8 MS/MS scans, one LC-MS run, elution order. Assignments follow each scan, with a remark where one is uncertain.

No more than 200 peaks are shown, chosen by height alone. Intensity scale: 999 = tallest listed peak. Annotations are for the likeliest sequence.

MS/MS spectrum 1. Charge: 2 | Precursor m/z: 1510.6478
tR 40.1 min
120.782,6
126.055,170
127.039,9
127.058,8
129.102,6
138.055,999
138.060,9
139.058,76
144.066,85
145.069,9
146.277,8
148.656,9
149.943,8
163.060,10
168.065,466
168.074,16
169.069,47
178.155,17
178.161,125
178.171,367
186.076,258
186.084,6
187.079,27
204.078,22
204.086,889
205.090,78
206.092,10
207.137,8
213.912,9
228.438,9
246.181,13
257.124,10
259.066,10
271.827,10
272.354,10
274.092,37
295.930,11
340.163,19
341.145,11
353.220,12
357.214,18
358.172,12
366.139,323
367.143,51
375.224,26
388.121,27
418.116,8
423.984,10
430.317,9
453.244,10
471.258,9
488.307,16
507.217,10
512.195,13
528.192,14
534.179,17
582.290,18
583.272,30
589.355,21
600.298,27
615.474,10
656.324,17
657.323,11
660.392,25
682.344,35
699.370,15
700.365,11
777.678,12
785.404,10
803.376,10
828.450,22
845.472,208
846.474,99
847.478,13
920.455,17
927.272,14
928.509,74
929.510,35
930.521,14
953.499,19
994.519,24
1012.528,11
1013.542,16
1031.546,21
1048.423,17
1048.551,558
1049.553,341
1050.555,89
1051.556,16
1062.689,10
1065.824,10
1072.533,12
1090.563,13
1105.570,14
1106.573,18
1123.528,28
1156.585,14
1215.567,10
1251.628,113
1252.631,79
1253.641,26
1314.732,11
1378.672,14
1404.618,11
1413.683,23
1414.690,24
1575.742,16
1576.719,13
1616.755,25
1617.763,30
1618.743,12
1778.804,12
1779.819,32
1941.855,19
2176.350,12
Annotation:
y1-H2O 129.102
oxonium HexNAc fragment 138.055
oxonium HexNAc fragment isotope 139.058
oxonium HexNAc fragment 144.066
oxonium HexNAc fragment isotope 145.069
oxonium HexNAc-2H2O 168.065
b2-H2O 168.074
oxonium HexNAc-2H2O isotope 169.069
oxonium HexNAc-H2O 186.076
oxonium HexNAc-H2O isotope 187.079
oxonium HexNAc 204.086
oxonium HexNAc isotope 205.090
oxonium HexNAc 2nd isotope 206.092
y2 246.181
b4-H2O 340.163
b4-NH3 341.145
y3-H2O 357.214
b4 358.172
oxonium HexHexNAc 366.139
oxonium HexHexNAc isotope 367.143
y3 375.224
b5-H2O 453.244
y4 488.307
oxonium HexHexNAcFuc 512.195
oxonium Hex2HexNAc 528.192
b6-H2O 582.290
b6-NH3 583.272
y5 589.355
b6 600.298
y6 660.392
b7-NH3 682.344
b7 699.370
Y0 845.472
Y0 isotope 846.474
Y0 2nd isotope 847.478
Y1 1048.551
Y1 isotope 1049.553
Y1 2nd isotope 1050.555
Y1 3rd isotope 1051.556
Y2 1251.628
Y2 isotope 1252.631
Y2 2nd isotope 1253.641
Y3 1413.683
Y3 isotope 1414.690
Y4 1575.742
Peptide: AN[+2174.7983]ATIEVK
Posterior probability: 90%
Theoretical neutral mass: 3019.2637 Da | Order not fixed by the main ion series: A1-N2

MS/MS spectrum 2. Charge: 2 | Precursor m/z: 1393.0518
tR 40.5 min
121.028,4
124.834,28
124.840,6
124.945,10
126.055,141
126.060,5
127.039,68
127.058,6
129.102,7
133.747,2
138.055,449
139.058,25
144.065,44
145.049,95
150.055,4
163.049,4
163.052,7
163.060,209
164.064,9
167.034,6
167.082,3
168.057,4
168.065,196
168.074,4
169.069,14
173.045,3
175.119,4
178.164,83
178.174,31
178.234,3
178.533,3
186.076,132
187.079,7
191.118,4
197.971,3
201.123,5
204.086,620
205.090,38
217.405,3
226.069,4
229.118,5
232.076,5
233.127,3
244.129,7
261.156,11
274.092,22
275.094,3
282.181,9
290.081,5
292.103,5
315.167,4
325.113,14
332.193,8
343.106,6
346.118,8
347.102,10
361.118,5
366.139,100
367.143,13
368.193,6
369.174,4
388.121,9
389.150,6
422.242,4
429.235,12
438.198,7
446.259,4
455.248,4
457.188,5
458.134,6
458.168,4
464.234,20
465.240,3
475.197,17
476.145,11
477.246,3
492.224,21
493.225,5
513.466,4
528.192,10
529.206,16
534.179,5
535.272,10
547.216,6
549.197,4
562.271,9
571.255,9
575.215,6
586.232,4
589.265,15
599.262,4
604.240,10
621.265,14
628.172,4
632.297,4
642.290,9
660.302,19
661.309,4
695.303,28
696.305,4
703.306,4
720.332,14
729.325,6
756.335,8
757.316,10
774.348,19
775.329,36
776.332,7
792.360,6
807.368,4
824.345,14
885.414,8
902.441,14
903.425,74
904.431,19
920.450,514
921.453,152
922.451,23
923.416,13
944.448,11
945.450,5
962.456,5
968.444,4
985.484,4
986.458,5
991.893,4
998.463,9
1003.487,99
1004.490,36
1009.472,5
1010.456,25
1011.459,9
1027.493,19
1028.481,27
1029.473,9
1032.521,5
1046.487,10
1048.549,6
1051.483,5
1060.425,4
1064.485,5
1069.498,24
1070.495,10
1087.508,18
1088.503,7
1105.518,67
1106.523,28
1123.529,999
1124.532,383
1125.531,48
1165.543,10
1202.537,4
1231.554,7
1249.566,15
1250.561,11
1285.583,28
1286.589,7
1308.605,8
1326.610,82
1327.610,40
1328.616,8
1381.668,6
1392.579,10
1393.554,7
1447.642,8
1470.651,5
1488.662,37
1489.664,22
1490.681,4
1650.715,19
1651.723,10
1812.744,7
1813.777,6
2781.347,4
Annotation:
y1-H2O 129.102
oxonium HexNAc fragment 138.055
oxonium HexNAc fragment isotope 139.058
oxonium HexNAc fragment 144.065
oxonium HexNAc-2H2O 168.065
oxonium HexNAc-2H2O isotope 169.069
oxonium HexNAc-H2O 186.076
oxonium HexNAc-H2O isotope 187.079
int(VE-CO) 201.123
oxonium HexNAc 204.086
oxonium HexNAc isotope 205.090
int(VE) 229.118
int(C[+57.0215]A) 232.076
y2 261.156
int(EC[+57.0215]) 290.081
int(EC[+57.0215]A-H2O) 343.106
int(C[+57.0215]AN) 346.118
int(EC[+57.0215]A) 361.118
oxonium HexHexNAc 366.139
oxonium HexHexNAc isotope 367.143
int(VEC[+57.0215]) 389.150
b4 429.235
y4-NH3 475.197
y4 492.224
y4 isotope 493.225
oxonium Hex2HexNAc 528.192
b5 589.265
y5 621.265
b6 660.302
b6 isotope 661.309
y6 720.332
b7 774.348
Y0 920.450
Y0 isotope 921.453
Y0 2nd isotope 922.451
Y1 1123.529
Y1 isotope 1124.532
Y1 2nd isotope 1125.531
Y2 1326.610
Y2 isotope 1327.610
Y2 2nd isotope 1328.616
Y3 1488.662
Y3 isotope 1489.664
Y4 1650.715
Y4 isotope 1651.723
Peptide: LSVEC[+57.0215]AN[+1864.6342]K
Posterior probability: 90%
Theoretical neutral mass: 2784.0775 Da | Order not fixed by the main ion series: L1-S2

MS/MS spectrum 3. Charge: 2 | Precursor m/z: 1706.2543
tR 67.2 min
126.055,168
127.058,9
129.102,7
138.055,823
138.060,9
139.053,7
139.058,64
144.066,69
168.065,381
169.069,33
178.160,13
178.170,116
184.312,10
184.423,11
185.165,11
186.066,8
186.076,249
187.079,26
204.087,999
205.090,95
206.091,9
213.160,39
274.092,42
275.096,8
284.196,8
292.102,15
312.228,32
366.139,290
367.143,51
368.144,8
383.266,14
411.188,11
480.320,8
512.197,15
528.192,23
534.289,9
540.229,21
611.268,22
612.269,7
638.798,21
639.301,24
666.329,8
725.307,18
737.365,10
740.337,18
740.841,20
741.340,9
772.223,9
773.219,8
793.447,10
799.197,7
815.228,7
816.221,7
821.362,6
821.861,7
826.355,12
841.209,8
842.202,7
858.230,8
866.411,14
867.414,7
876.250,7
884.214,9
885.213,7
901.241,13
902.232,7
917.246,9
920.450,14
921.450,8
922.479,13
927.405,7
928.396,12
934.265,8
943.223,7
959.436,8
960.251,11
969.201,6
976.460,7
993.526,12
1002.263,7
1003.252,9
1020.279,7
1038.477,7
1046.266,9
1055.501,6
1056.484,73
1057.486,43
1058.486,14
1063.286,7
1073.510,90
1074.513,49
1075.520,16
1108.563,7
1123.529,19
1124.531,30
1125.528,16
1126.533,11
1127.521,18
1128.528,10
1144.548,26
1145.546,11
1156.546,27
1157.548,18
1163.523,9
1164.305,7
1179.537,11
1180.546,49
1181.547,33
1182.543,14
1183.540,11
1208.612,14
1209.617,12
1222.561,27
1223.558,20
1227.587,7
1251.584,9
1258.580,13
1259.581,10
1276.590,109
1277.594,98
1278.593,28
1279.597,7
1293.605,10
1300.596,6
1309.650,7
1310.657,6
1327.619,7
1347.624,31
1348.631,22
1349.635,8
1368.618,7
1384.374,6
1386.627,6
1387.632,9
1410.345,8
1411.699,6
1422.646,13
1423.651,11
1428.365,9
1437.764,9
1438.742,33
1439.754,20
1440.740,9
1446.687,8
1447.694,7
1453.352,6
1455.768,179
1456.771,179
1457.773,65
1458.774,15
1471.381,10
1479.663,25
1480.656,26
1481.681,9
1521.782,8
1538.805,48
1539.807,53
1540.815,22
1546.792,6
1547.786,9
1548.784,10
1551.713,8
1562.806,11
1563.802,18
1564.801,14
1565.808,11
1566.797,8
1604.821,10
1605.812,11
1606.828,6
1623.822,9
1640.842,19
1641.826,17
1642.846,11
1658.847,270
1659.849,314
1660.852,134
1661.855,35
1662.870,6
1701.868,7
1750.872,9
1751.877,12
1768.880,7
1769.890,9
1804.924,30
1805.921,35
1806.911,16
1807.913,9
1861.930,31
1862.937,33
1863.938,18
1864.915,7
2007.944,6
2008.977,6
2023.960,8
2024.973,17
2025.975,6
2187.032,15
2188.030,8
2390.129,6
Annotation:
y1-H2O 129.102
oxonium HexNAc fragment 138.055
oxonium HexNAc fragment isotope 139.058
oxonium HexNAc fragment 144.066
oxonium HexNAc-2H2O 168.065
oxonium HexNAc-2H2O isotope 169.069
a2 185.165
oxonium HexNAc-H2O 186.076
oxonium HexNAc-H2O isotope 187.079
oxonium HexNAc 204.087
oxonium HexNAc isotope 205.090
oxonium HexNAc 2nd isotope 206.091
b2 213.160
int(LVA) 284.196
b3 312.228
oxonium HexHexNAc 366.139
oxonium HexHexNAc isotope 367.143
oxonium HexHexNAc 2nd isotope 368.144
b4 383.266
int(PPSE) 411.188
oxonium HexHexNAcFuc 512.197
oxonium Hex2HexNAc 528.192
int(PPSEE) 540.229
int(PPSEEA) 611.268
int(PPSEEA) isotope 612.269
b8 793.447
b10 993.526
y10-NH3 1056.484
y10-NH3 isotope 1057.486
y10-NH3 2nd isotope 1058.486
y10 1073.510
y10 isotope 1074.513
y10 2nd isotope 1075.520
y11-NH3 1127.521
y11-NH3 isotope 1128.528
y11 1144.548
y11 isotope 1145.546
b12 1208.612
b12 isotope 1209.617
Y0 1455.768
Y0 isotope 1456.771
Y0 2nd isotope 1457.773
Y0 3rd isotope 1458.774
Y1 1658.847
Y1 isotope 1659.849
Y1 2nd isotope 1660.852
Y1 3rd isotope 1661.855
Y2 1861.930
Y2 isotope 1862.937
Y2 2nd isotope 1863.938
Peptide: VLVAPPSEEANTTK carrying about 1956 Da of N-glycan of unsettled composition
Posterior probability: 90%

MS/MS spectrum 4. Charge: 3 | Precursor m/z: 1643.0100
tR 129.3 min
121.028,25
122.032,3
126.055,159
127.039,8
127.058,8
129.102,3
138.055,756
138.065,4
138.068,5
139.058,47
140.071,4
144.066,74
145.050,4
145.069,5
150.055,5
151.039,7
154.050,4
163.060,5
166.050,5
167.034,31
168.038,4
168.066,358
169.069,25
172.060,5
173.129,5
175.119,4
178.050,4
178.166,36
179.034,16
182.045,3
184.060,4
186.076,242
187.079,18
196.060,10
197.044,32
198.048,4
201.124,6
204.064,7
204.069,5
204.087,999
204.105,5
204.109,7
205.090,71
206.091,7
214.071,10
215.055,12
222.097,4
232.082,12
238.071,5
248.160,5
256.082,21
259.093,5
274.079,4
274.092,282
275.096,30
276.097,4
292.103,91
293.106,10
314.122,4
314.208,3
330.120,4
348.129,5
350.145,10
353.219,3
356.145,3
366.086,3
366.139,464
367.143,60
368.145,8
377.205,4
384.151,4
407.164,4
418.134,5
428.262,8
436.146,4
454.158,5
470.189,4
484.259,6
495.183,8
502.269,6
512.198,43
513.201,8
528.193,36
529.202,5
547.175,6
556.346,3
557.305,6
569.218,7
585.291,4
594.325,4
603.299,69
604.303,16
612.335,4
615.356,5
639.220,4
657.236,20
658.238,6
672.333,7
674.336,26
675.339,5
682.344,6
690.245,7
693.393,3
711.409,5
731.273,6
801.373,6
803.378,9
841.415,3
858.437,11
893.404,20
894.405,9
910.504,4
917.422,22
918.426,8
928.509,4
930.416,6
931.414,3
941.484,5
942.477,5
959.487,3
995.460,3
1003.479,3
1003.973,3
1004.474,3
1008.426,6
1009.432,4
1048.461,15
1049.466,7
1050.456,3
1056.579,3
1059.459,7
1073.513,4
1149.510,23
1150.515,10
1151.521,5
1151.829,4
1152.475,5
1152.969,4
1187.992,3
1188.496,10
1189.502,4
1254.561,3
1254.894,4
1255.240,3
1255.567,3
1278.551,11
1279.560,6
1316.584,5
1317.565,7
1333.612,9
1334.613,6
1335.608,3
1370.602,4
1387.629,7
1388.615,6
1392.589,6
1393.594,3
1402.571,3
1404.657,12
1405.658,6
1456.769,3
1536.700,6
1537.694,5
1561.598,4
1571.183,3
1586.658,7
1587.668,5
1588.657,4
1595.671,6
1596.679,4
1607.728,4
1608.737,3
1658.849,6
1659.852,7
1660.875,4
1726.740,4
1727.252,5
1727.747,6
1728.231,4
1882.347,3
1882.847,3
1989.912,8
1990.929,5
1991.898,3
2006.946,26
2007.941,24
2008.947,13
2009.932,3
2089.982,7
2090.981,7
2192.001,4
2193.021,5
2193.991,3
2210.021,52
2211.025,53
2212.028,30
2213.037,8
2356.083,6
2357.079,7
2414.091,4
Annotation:
y1-H2O 129.102
oxonium HexNAc fragment 138.055
oxonium HexNAc fragment isotope 139.058
oxonium HexNAc fragment 144.066
oxonium HexNAc fragment isotope 145.069
oxonium HexNAc-2H2O 168.066
oxonium HexNAc-2H2O isotope 169.069
int(IS-CO) 173.129
oxonium HexNAc-H2O 186.076
oxonium HexNAc-H2O isotope 187.079
int(IS) 201.124
oxonium HexNAc 204.087
oxonium HexNAc isotope 205.090
oxonium HexNAc 2nd isotope 206.091
int(EE) 259.093
oxonium NeuAc-H2O 274.092
oxonium NeuAc-H2O isotope 275.096
oxonium NeuAc-H2O 2nd isotope 276.097
oxonium NeuAc 292.103
oxonium NeuAc isotope 293.106
int(PEE) 356.145
oxonium HexHexNAc 366.139
oxonium HexHexNAc isotope 367.143
oxonium HexHexNAc 2nd isotope 368.145
oxonium HexHexNAcFuc 512.198
oxonium HexHexNAcFuc isotope 513.201
oxonium Hex2HexNAc 528.193
y5 603.299
y5 isotope 604.303
oxonium HexHexNAcNeuAc 657.236
oxonium HexHexNAcNeuAc isotope 658.238
y6 674.336
y6 isotope 675.339
b8 858.437
y8 917.422
y8 isotope 918.426
y9 1048.461
y9 isotope 1049.466
y10 1149.510
y10 isotope 1150.515
y10 2nd isotope 1151.521
y11 1278.551
y11 isotope 1279.560
b13 1404.657
b13 isotope 1405.658
Y0 2006.946
Y0 isotope 2007.941
Y0 2nd isotope 2008.947
Y1 2210.021
Y1 isotope 2211.025
Y1 2nd isotope 2212.028
Y1 3rd isotope 2213.037
Peptide: AVISMLN[+2919.0419]ETMNEAPEETK at M+1
Posterior probability: 90%
Theoretical neutral mass: 4924.9756 Da | Order not fixed by the main ion series: A1-N7, N11-E12, P14-K18

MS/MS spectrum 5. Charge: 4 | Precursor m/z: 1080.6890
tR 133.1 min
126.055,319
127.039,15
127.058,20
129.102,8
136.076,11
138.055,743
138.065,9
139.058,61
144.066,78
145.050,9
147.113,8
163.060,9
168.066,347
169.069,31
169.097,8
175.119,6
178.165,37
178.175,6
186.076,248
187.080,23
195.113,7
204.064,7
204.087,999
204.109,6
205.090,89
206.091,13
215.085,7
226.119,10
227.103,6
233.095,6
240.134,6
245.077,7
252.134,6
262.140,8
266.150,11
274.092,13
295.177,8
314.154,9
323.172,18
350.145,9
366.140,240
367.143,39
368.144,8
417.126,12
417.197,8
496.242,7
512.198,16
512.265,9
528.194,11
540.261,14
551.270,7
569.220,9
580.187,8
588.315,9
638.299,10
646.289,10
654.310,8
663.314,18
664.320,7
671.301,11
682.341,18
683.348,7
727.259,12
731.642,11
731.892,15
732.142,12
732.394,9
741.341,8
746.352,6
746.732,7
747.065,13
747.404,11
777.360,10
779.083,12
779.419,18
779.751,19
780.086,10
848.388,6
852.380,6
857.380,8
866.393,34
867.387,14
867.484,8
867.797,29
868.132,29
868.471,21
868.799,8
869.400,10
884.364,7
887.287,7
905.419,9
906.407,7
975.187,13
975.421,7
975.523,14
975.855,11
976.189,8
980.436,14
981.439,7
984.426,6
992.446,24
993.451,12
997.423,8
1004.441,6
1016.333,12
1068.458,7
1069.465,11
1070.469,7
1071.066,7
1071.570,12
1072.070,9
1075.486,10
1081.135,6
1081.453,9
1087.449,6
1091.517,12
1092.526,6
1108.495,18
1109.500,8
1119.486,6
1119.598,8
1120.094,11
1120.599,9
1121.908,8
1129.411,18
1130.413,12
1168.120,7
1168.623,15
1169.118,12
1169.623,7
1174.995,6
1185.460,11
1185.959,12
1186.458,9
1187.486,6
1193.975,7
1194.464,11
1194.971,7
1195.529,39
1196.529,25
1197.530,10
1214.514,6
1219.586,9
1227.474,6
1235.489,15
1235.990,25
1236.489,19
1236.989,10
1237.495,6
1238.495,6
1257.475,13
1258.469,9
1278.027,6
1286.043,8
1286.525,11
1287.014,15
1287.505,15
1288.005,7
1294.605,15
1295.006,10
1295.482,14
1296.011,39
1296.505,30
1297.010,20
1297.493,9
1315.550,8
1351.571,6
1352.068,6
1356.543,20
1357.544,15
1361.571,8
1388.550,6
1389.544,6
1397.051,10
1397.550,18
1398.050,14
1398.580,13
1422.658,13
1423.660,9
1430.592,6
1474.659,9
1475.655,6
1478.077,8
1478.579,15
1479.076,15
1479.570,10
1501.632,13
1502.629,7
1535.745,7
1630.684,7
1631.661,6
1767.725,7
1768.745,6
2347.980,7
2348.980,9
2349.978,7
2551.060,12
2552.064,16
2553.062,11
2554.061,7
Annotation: no assignments
Peptide: unidentified

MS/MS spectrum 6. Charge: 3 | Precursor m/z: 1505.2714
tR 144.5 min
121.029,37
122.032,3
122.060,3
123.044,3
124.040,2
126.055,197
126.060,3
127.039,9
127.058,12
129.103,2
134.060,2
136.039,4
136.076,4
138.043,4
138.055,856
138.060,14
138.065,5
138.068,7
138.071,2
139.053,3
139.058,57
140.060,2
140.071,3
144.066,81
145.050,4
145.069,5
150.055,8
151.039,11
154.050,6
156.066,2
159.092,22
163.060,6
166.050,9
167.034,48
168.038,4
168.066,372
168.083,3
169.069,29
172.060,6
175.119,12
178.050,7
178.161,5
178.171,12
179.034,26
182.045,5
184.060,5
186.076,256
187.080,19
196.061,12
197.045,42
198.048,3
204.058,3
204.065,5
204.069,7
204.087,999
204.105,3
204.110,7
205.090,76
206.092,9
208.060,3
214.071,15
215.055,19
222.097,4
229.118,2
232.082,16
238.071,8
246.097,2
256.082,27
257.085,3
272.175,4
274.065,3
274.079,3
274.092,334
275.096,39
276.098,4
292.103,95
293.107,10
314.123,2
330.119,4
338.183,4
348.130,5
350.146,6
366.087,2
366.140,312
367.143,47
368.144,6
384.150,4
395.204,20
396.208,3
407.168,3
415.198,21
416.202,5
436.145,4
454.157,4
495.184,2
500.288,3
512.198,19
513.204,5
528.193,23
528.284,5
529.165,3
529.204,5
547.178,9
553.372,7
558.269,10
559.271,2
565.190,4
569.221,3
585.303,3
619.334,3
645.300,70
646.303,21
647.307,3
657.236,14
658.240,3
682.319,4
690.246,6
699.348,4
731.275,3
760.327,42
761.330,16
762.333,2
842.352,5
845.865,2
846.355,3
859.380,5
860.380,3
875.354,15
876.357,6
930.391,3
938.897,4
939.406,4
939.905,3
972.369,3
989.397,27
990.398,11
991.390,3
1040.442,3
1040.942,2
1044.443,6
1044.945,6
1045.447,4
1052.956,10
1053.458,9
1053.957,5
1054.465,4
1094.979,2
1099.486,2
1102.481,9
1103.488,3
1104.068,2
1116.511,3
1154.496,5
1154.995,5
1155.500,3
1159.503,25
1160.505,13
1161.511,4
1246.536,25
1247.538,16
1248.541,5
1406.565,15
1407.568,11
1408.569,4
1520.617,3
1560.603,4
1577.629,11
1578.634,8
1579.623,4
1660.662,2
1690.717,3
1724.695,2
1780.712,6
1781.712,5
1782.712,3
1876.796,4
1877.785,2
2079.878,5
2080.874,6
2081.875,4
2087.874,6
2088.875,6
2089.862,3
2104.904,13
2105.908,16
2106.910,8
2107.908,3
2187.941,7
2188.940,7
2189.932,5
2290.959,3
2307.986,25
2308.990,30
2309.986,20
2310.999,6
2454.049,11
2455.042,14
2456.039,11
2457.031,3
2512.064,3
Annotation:
oxonium HexNAc fragment 138.055
oxonium HexNAc fragment 144.066
oxonium HexNAc fragment isotope 145.069
Imm-W 159.092
oxonium HexNAc-2H2O 168.066
oxonium HexNAc-2H2O isotope 169.069
y1 175.119
oxonium HexNAc-H2O 186.076
oxonium HexNAc-H2O isotope 187.080
oxonium HexNAc 204.087
oxonium HexNAc isotope 205.090
oxonium HexNAc 2nd isotope 206.092
oxonium NeuAc-H2O 274.092
oxonium NeuAc-H2O isotope 275.096
oxonium NeuAc-H2O 2nd isotope 276.098
oxonium NeuAc 292.103
oxonium NeuAc isotope 293.107
oxonium HexHexNAc 366.140
oxonium HexHexNAc isotope 367.143
oxonium HexHexNAc 2nd isotope 368.144
y3 395.204
y3 isotope 396.208
b3 415.198
b3 isotope 416.202
oxonium HexHexNAcFuc 512.198
oxonium HexHexNAcFuc isotope 513.204
oxonium Hex2HexNAc 528.193
y4 558.269
y4 isotope 559.271
y5 645.300
y5 isotope 646.303
y5 2nd isotope 647.307
oxonium HexHexNAcNeuAc 657.236
oxonium HexHexNAcNeuAc isotope 658.240
y6 760.327
y6 isotope 761.330
y6 2nd isotope 762.333
y7 875.354
y7 isotope 876.357
y8 989.397
y8 isotope 990.398
y10 1159.503
y10 isotope 1160.505
y10 2nd isotope 1161.511
y11 1246.536
y11 isotope 1247.538
y11 2nd isotope 1248.541
y12 1406.565
y12 isotope 1407.568
y12 2nd isotope 1408.569
y14 1577.629
y14 isotope 1578.634
Y0 2104.904
Y0 isotope 2105.908
Y0 2nd isotope 2106.910
Y0 3rd isotope 2107.908
Y1 2307.986
Y1 isotope 2308.990
Y1 2nd isotope 2309.986
Y1 3rd isotope 2310.999
Y1+Fuc 2454.049
Y1+Fuc isotope 2455.042
Y1+Fuc 2nd isotope 2456.039
Y1+Fuc 3rd isotope 2457.031
Peptide: LDWLGNC[+57.0215]SGLNDDSYGYR carrying about 2409 Da of N-glycan of unsettled composition
Posterior probability: 90%

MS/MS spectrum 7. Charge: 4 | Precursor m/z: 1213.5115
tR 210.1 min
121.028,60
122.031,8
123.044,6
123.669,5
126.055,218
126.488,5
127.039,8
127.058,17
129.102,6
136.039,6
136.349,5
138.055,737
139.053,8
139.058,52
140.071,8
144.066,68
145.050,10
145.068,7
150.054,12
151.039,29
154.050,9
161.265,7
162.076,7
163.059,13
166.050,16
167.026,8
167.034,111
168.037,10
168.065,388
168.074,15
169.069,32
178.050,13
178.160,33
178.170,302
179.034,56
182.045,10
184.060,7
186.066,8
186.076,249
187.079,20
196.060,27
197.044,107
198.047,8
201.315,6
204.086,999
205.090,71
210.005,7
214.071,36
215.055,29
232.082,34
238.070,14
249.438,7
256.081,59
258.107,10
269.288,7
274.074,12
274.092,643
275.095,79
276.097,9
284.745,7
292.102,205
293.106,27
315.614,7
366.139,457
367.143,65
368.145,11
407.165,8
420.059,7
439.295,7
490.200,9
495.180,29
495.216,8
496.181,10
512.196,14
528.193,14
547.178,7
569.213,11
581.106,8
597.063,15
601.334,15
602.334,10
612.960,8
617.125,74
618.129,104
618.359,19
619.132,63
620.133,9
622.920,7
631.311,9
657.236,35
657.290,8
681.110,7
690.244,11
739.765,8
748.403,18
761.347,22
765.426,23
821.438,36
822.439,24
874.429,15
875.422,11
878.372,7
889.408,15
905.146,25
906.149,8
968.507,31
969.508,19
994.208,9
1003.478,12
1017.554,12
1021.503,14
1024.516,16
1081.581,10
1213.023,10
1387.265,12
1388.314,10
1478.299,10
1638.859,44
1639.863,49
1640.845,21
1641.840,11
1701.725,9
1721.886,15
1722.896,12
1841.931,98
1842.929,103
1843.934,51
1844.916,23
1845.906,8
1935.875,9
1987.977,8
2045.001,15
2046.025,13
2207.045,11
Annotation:
y1-H2O 129.102
oxonium HexNAc fragment 138.055
oxonium HexNAc fragment isotope 139.058
oxonium HexNAc fragment 144.066
oxonium HexNAc fragment isotope 145.068
oxonium HexNAc-2H2O 168.065
oxonium HexNAc-2H2O isotope 169.069
oxonium HexNAc-H2O 186.076
oxonium HexNAc-H2O isotope 187.079
oxonium HexNAc 204.086
oxonium HexNAc isotope 205.090
int(QE) 258.107
oxonium NeuAc-H2O 274.092
oxonium NeuAc-H2O isotope 275.095
oxonium NeuAc-H2O 2nd isotope 276.097
oxonium NeuAc 292.102
oxonium NeuAc isotope 293.106
oxonium HexHexNAc 366.139
oxonium HexHexNAc isotope 367.143
oxonium HexHexNAc 2nd isotope 368.145
oxonium HexHexNAcFuc 512.196
oxonium Hex2HexNAc 528.193
y5-NH3 601.334
y5-NH3 isotope 602.334
y5 618.359
oxonium HexHexNAcNeuAc 657.236
y6-NH3 748.403
b7 761.347
y6 765.426
b8 874.429
b9 1021.503
Y0 1638.859
Y0 isotope 1639.863
Y1 1841.931
Y1 isotope 1842.929
Y1 2nd isotope 1843.934
Y2 2045.001
Y3 2207.045
Peptide: MTQESALIFPFLN[+3210.1373]K at M+2
Posterior probability: 90%
Theoretical neutral mass: 4847.9861 Da | Order not fixed by the main ion series: M1-L7, P10-K14

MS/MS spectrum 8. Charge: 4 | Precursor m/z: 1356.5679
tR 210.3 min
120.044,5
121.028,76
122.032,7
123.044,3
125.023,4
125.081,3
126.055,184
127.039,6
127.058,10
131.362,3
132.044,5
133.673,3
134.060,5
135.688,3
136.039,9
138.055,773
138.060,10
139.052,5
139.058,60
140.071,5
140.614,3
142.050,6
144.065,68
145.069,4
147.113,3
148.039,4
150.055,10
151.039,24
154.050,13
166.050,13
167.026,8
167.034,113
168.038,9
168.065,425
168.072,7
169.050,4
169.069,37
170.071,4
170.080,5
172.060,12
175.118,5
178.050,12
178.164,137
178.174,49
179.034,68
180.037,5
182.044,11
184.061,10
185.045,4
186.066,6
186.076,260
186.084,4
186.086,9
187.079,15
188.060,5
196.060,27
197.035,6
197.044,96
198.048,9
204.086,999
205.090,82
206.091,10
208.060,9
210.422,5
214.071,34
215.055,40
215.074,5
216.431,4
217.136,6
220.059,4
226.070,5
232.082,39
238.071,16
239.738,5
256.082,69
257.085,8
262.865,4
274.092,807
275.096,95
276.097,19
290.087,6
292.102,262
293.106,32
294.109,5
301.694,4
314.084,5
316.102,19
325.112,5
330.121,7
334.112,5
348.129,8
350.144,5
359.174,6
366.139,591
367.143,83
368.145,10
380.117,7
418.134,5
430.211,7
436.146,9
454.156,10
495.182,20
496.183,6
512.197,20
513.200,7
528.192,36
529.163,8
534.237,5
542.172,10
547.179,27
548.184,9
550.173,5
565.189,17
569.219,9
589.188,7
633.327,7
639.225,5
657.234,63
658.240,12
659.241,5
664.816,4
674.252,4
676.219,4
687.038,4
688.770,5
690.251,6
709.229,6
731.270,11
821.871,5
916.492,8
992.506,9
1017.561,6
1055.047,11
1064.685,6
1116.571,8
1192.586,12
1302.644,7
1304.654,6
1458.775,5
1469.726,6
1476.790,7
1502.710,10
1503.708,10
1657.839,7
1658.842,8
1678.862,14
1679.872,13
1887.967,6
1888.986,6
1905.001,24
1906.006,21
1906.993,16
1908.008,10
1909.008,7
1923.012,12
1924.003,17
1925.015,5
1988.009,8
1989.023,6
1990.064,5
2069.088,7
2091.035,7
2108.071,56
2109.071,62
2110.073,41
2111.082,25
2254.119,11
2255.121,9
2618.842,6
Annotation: no assignments
Peptide: unknown

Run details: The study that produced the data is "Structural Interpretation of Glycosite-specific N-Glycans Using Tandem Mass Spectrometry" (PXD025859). Experimental condition: organism: Mus musculus; material: brain; treatment: untreated; extract: C18 desalting, MAX then HILIC glycopeptide enrichment. Cleavage enzyme: trypsin. Precursors were fragmented using HCD; instrument: Orbitrap Fusion Lumos.